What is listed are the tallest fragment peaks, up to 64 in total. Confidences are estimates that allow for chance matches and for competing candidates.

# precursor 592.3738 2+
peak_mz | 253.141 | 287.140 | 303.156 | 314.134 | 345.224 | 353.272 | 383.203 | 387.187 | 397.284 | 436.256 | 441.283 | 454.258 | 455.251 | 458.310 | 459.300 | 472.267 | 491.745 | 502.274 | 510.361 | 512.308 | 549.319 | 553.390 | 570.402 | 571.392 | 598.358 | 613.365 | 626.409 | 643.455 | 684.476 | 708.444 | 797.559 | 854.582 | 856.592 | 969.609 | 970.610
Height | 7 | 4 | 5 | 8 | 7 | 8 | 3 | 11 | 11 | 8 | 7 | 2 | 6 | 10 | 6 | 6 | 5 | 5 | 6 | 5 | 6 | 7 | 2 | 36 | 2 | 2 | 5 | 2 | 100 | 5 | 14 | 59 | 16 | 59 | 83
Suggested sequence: TIDGILLLIGR
Assignment confidence: confident, 99%
Mods: none
Molecular formula: C54H98N14O15
Monoisotopic mass: 1182.7336 Da
Precursor mass error: -0.5 ppm
Matched intensity: 59%
Bonds covered: 7 of 10
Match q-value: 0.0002
From protein: Cullin-4A (Cul4a, Q3TCH7)
Position in protein: 192-202
Organism: Mus musculus
Measured neutral mass: 1182.733 Da
Identified fragments: 345.224 (y(3)), 387.187 (b(4)), 397.284 (int(GILL)), 441.283 (y(4)-NH3), 458.310 (y(4)), 571.392 (y(5)), 684.476 (y(6)), 797.559 (y(7)), 854.582 (y(8)), 969.609 (y(9))

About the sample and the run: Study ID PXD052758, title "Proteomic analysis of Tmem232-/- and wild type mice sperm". Derived from Mus musculus. Recorded for this sample: material: sperm from caudal epididymis; time: 8 weeks old; multiplexed genotypes: Tmem232 knockout and wild type. The protease used was trypsin. The data come from timsTOF Pro. Note that fragments of known charge are reported as if singly charged.